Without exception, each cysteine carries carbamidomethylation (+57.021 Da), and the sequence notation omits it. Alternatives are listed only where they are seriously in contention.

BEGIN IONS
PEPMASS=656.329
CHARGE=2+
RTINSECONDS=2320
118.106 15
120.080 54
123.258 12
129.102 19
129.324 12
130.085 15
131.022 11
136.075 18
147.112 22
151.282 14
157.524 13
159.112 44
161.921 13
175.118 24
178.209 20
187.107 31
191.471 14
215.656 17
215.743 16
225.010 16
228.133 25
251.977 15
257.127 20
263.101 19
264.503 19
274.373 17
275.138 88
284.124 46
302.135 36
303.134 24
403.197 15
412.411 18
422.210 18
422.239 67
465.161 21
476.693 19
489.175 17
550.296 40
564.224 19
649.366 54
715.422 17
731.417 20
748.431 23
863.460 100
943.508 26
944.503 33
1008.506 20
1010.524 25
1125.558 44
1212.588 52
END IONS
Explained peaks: y1+ 147.11; y3+ 422.24; y4+ 550.30; y5+ 649.37; y6+ 748.43; y7+ 863.46; y8+ 1010.52; y9+ 1125.56; y10+ 1212.59; b2+ 187.11; b3+ 302.14; b5+ 564.22; y1-H2O+ 129.10; y1-NH3+ 130.09; y6-NH3+ 731.42; b3-H2O+ 284.12; a2+ 159.11; internal VQ 228.13; internal DF 263.10; internal SDFD 465.16; imm. F 120.08
Top hit: VSDFDVVQFQK - 99%
Modified residues: none
Monoisotopic mass: 1310.6507 Da
Share of listed intensity explained: 57%
Cleavages seen: 9 of 10
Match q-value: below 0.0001
Source protein: Aminopeptidase N (Fjoh_2928, A5FFR3)
Position in protein: 413-423
Protein's organism: Flavobacterium johnsoniae
Neutral mass: 1310.643 Da

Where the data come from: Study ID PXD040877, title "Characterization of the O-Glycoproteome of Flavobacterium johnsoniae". The analysed material came from Flavobacterium johnsoniae UW101. Recorded for this sample: strain: UW101; extract: SDS-PAGE gel bands, trypsin digest. Digested with trypsin. Tandem mass spectra were obtained on Orbitrap Fusion Lumos.